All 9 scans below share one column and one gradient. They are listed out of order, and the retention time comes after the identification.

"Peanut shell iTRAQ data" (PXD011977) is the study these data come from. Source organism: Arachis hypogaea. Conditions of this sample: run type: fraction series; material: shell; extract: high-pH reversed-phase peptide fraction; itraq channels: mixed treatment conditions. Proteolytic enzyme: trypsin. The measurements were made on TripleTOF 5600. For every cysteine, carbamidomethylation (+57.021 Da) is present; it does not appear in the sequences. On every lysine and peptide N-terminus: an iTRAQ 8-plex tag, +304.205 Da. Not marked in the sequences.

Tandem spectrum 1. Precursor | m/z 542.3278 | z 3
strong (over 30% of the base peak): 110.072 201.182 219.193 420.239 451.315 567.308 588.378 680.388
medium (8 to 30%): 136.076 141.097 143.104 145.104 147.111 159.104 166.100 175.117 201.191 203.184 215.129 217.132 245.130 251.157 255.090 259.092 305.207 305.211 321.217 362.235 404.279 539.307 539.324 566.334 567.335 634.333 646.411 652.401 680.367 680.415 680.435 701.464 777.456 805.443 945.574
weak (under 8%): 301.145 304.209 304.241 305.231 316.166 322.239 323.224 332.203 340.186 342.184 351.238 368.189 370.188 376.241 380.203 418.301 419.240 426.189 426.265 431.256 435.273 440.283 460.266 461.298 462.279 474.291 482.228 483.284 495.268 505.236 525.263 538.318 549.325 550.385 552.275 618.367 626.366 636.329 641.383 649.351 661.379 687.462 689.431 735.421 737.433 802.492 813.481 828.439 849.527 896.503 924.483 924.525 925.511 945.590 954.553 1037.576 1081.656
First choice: DFLPFLHK - 0.99
Peak labels: 110.072 Imm-H | 305.211 cleaved tag | 351.238 y_3++ | 420.239 b_1+ | 451.315 y_1+ | 539.307 a_2+ | 567.308 b_2+ | 588.378 y_2+ | 652.401 a_3+ | 680.388 b_3+ | 701.464 y_3+ | 777.456 b_4+ | 924.525 b_5+ | 945.590 y_5+
RT: 31.7 min

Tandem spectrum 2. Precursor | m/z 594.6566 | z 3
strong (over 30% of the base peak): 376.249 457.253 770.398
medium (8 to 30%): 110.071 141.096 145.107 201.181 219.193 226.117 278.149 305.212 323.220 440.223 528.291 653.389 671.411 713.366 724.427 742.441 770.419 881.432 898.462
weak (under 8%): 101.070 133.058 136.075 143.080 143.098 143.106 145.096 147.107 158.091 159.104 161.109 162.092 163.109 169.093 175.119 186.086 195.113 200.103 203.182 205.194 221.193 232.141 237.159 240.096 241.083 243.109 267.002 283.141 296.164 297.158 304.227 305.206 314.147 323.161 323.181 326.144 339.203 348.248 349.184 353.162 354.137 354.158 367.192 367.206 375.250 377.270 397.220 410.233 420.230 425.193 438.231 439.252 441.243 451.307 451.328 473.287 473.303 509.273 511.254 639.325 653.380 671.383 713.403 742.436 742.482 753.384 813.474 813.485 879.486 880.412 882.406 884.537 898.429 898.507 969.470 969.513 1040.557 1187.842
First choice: APPTAAAQGGQAPQGR - 0.99
Peak labels: 101.070 Imm-Q | 143.080 AA internal | 158.091 y_1-NH3+ | 175.119 y_1+ | 186.086 QG internal | 195.113 PP internal | 200.103 AQ internal | 226.117 PQ internal | 232.141 y_2+ | 243.109 QGG internal | 283.141 PQG internal | 297.158 QAP internal | 305.212 cleaved tag | 314.147 AQGG internal | 348.248 a_1+ | 376.249 b_1+ | 440.223 y_4-NH3+ | 457.253 y_4+ | 473.303 b_2+ | 509.273 PPTAAA internal | 511.254 y_5-NH3+ | 528.291 y_5+ | 639.325 y_6-NH3+ | 653.389 b_4-H2O+ | 671.411 b_4+ | 713.366 y_7+ | 724.427 b_5-H2O+ | 742.441 b_5+ | 770.398 y_8+ | 813.474 b_6+ | 881.432 y_9-NH3+ | 898.462 y_9+ | 969.470 y_10+
RT: 4.2 min

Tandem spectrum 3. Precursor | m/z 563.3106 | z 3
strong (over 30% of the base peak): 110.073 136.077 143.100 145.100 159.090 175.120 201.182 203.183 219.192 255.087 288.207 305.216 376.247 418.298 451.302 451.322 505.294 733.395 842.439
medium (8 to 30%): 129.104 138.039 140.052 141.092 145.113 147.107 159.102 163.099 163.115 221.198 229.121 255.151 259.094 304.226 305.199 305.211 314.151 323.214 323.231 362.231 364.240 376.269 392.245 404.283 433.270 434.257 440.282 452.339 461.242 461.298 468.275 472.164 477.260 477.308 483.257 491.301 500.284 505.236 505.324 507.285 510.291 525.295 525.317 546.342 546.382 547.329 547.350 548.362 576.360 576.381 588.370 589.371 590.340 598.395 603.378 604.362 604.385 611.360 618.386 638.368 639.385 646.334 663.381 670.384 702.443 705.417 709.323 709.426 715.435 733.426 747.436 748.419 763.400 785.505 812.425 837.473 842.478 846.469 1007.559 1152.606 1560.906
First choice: AEVEIGDGLPDIR - 0.99
Peak labels: 175.120 y_1+ | 288.207 y_2+ | 305.211 cleaved tag | 376.247 b_1+ | 483.257 y_4-NH3+ | 500.284 y_4+ | 505.294 b_2+ | 576.360 a_3+ | 604.362 b_3+ | 670.384 y_6+ | 733.395 b_4+ | 842.439 y_8+
RT: 27.5 min

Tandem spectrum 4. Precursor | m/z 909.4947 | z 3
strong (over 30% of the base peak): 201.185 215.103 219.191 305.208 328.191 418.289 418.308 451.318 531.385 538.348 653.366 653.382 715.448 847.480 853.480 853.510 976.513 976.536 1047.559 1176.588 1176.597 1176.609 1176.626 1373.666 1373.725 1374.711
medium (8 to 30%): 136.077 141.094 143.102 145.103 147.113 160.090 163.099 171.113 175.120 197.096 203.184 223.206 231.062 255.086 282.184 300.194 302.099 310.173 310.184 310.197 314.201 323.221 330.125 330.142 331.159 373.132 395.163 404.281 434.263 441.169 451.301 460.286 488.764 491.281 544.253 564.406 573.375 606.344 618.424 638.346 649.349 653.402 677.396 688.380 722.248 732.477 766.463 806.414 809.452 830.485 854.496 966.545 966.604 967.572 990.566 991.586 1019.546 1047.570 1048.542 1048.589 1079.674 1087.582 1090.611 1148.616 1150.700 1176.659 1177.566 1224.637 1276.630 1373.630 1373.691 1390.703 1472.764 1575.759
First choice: LLSNDEAEVDDAALISIDSK - 0.99
Peak labels: 302.099 DDA internal | 418.289 b_1+ | 451.318 y_1+ | 531.385 b_2+ | 538.348 y_2+ | 618.424 b_3+ | 653.382 y_3+ | 766.463 y_4+ | 847.480 b_5+ | 853.480 y_5+ | 976.536 b_6+ | 1047.559 b_7+ | 1079.674 y_7+ | 1148.616 a_8+ | 1150.700 y_8+ | 1176.609 b_8+ | 1373.666 b_10-NH3+ | 1390.703 b_10+
RT: 43.1 min

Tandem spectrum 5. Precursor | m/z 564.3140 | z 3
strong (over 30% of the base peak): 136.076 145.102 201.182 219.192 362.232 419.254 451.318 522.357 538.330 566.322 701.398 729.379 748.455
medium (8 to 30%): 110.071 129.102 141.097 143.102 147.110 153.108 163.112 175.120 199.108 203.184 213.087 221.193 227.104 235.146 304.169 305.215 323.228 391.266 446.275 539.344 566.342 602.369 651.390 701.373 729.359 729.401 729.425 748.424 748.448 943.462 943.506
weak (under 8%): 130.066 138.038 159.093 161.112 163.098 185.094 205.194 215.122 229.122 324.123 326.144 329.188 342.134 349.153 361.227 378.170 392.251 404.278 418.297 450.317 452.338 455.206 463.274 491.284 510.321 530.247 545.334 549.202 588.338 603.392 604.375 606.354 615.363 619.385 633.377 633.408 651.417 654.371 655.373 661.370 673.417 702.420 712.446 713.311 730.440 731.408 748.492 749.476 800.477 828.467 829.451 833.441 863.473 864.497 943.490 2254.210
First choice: GGFYVDPEAK - 0.99
Peak labels: 136.076 Imm-Y | 199.108 PE-CO internal | 213.087 DP internal | 227.104 PE internal | 305.215 cleaved tag | 362.232 b_1+ | 391.266 a_2+ | 419.254 b_2+ | 451.318 y_1+ | 522.357 y_2+ | 538.330 a_3+ | 566.322 b_3+ | 633.377 y_3-H2O+ | 651.390 y_3+ | 729.379 b_4+ | 730.440 y_4-H2O+ | 748.448 y_4+ | 828.467 b_5+ | 863.473 y_5+ | 943.490 b_6+
RT: 16.0 min

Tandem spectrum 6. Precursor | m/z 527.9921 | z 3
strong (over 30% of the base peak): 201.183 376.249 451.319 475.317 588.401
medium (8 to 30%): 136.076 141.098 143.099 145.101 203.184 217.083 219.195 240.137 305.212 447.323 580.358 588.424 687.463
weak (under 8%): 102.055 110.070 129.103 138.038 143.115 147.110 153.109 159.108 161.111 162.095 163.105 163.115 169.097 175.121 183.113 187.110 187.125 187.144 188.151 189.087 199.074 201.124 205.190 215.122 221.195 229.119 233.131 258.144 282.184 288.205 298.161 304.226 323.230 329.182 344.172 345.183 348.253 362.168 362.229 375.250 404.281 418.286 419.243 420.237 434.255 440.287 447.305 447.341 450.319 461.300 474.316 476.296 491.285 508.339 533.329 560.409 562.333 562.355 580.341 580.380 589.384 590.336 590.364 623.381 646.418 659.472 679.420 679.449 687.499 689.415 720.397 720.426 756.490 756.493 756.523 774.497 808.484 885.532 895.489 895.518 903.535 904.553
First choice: AVIVSEVEK - 0.99
Peak labels: 102.055 Imm-E | 189.087 SE-CO internal | 201.124 EV-CO internal | 217.083 SE internal | 229.119 EV internal | 305.212 cleaved tag | 348.253 a_1+ | 376.249 b_1+ | 447.323 a_2+ | 451.319 y_1+ | 475.317 b_2+ | 560.409 a_3+ | 562.355 y_2-H2O+ | 580.358 y_2+ | 588.401 b_3+ | 659.472 a_4+ | 679.420 y_3+ | 687.463 b_4+ | 756.493 b_5-H2O+ | 774.497 b_5+ | 808.484 y_4+ | 885.532 b_6-H2O+ | 895.518 y_5+ | 903.535 b_6+
RT: 17.3 min

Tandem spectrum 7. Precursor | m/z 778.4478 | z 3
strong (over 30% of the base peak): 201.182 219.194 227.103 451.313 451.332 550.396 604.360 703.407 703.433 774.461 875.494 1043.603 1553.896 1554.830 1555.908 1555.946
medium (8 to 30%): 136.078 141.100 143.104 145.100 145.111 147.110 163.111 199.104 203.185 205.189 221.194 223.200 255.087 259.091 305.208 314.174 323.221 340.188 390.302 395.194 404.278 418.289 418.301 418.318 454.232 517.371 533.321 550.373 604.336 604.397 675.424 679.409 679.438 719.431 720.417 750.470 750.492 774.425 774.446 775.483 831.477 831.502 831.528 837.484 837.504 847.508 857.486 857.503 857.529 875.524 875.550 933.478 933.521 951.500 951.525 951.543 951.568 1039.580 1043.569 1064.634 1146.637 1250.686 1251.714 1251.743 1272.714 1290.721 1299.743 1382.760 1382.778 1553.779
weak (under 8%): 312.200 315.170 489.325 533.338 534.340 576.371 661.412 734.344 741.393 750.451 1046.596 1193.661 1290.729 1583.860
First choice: VEAVATPAPEINSAEVK - 0.99
Peak labels: 340.188 PEI internal | 395.194 PAPE internal | 404.278 b_1+ | 451.313 y_1+ | 454.232 PEIN internal | 533.321 b_2+ | 550.396 y_2+ | 576.371 a_3+ | 604.360 b_3+ | 661.412 y_3-H2O+ | 679.438 y_3+ | 703.433 b_4+ | 750.470 y_4+ | 774.461 b_5+ | 837.504 y_5+ | 857.503 b_6-H2O+ | 875.524 b_6+ | 933.521 y_6-H2O+ | 951.543 y_6+ | 1043.603 b_8+ | 1046.596 y_7-H2O+ | 1064.634 y_7+ | 1193.661 y_8+ | 1251.714 b_10-H2O+ | 1272.714 y_9-H2O+ | 1290.721 y_9+ | 1382.778 b_11+ | 1583.860 b_13+
RT: 19.9 min

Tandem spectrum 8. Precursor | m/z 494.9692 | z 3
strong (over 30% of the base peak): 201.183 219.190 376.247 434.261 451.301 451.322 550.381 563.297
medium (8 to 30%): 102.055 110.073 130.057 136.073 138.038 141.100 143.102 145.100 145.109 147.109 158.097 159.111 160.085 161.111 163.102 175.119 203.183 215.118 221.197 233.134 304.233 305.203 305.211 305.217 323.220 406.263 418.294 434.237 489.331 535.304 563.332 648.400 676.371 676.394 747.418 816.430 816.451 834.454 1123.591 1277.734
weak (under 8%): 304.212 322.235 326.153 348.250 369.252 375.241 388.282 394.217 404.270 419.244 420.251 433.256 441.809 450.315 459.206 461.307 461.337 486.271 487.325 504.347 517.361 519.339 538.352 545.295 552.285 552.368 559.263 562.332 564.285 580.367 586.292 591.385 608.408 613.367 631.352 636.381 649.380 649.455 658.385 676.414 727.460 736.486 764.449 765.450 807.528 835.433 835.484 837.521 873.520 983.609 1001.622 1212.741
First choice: EEIASVVK - 0.99
Peak labels: 102.055 Imm-E | 305.211 cleaved tag | 404.270 y_5++ | 406.263 a_1+ | 434.261 b_1+ | 451.322 y_1+ | 535.304 a_2+ | 545.295 b_2-H2O+ | 550.381 y_2+ | 563.297 b_2+ | 649.455 y_3+ | 676.371 b_3+ | 736.486 y_4+ | 747.418 b_4+ | 807.528 y_5+ | 816.430 b_5-H2O+ | 834.454 b_5+
RT: 15.2 min

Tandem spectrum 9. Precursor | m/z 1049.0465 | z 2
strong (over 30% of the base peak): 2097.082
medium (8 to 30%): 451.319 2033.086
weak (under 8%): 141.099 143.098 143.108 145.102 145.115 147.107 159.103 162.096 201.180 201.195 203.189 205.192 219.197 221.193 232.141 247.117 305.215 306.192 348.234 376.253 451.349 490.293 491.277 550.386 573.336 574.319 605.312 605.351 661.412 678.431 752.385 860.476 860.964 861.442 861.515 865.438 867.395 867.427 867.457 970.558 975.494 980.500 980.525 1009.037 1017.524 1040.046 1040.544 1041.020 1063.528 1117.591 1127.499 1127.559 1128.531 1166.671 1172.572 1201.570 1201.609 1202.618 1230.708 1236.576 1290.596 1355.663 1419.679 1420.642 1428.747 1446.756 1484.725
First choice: ANDFDLM[Oxidation]YEQVK - 0.99
Peak labels: 305.215 cleaved tag | 376.253 b_1+ | 451.319 y_1+ | 490.293 b_2+ | 550.386 y_2+ | 605.312 b_3+ | 661.412 y_3-NH3+ | 752.385 b_4+ | 867.427 b_5+ | 970.558 y_5+ | 980.500 b_6+ | 1040.046 p-H2O++ | 1040.544 p-NH3++ | 1117.591 y_6+ | 1166.671 y_7-CH4SO+ | 1290.596 b_8+ | 2097.082 p+
RT: 21.1 min